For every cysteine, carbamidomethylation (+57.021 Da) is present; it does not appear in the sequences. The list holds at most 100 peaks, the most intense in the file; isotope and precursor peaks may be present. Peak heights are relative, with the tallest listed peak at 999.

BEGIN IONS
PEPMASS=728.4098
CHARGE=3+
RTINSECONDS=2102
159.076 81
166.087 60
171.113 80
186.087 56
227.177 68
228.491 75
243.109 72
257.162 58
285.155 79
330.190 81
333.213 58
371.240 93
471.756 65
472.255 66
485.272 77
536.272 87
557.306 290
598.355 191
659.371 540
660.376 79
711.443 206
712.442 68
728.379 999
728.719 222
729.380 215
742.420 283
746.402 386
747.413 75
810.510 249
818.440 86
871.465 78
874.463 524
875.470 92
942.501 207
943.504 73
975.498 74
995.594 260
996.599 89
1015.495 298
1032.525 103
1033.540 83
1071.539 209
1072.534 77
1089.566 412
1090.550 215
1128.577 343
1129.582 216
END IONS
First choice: AKADVILVAGGVGGTGASPQTSVK 90%
Theoretical neutral mass: 2182.1957 Da
Error: +5.4 ppm
Explained intensity: 54%
Cleavages seen: 12 of 23
Taxon: Caulobacter vibrioides
Observed mass: 2182.208 Da
Stretches of unproven order: A1-V5, A9-G11, G16-A17, P19-T21, S22-K24
Assignments: 159.076 -> internal-GT, 171.113 -> internal-VA, 186.087 -> internal-AGG, 227.177 -> internal-IL, 285.155 -> internal-VAGG, 330.190 -> y6++, 333.213 -> y3, 485.272 -> b5, 536.272 -> y12-H2O++, 598.355 -> b6, 659.371 -> y6, 660.376 -> y6 iso1, 711.443 -> b7, 712.442 -> b7 iso1, 746.402 -> y7, 810.510 -> b8, 874.463 -> y9, 875.470 -> y9 iso1, 975.498 -> y10, 995.594 -> b11, 996.599 -> b11 iso1, 1015.495 -> y11-NH3, 1032.525 -> y11, 1071.539 -> y12-H2O, 1072.534 -> y12-H2O iso1, 1089.566 -> y12

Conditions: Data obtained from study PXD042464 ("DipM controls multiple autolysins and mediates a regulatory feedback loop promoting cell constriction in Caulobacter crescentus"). Derived from Caulobacter vibrioides. The sample: strain: NA1000 derivative; material: cells; extract: anti-FLAG co-immunoprecipitation after formaldehyde crosslinking. Cleavage enzyme: trypsin. Spectra were acquired by HCD fragmentation; the instrument was Q Exactive Plus.